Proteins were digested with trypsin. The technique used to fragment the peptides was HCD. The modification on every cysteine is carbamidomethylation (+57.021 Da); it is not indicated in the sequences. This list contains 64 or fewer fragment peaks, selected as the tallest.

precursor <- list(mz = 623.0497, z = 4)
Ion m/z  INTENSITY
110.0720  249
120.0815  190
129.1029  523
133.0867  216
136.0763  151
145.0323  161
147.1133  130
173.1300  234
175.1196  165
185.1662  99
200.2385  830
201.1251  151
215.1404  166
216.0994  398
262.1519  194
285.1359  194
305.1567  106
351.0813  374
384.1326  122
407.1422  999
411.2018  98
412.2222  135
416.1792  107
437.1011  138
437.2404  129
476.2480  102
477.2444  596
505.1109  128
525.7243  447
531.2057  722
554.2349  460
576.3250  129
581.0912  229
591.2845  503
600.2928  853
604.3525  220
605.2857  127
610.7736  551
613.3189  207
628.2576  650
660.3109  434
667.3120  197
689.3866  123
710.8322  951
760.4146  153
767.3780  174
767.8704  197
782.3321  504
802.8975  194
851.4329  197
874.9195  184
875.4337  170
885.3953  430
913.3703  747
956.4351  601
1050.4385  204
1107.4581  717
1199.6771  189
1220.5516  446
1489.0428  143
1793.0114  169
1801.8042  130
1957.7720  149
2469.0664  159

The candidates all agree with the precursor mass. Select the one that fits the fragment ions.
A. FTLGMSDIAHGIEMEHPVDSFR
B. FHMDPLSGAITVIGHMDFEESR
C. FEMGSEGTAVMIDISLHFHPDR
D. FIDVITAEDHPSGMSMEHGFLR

B - FHMDPLSGAITVIGHMDFEESR.

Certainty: confident, 99%
Fragment ions: {"110.0720": "immonium H", "120.0815": "immonium F", "173.1300": "internal LS-CO", "175.1196": "y1", "201.1251": "internal LS", "215.1404": "internal IT", "216.0994": "internal SGA", "262.1519": "y2", "285.1359": "b2", "384.1326": "internal HMD", "416.1792": "b3", "525.7243": "y8++", "531.2057": "b4", "554.2349": "y9++", "610.7736": "y10++", "628.2576": "b5", "660.3109": "y11++", "667.3120": "y5", "710.8322": "y12++", "767.3780": "y13++", "782.3321": "y6", "802.8975": "y14++", "874.9195": "y16++", "885.3953": "b8", "913.3703": "y7", "956.4351": "b9", "1050.4385": "y8", "1107.4581": "y9", "1220.5516": "y10"}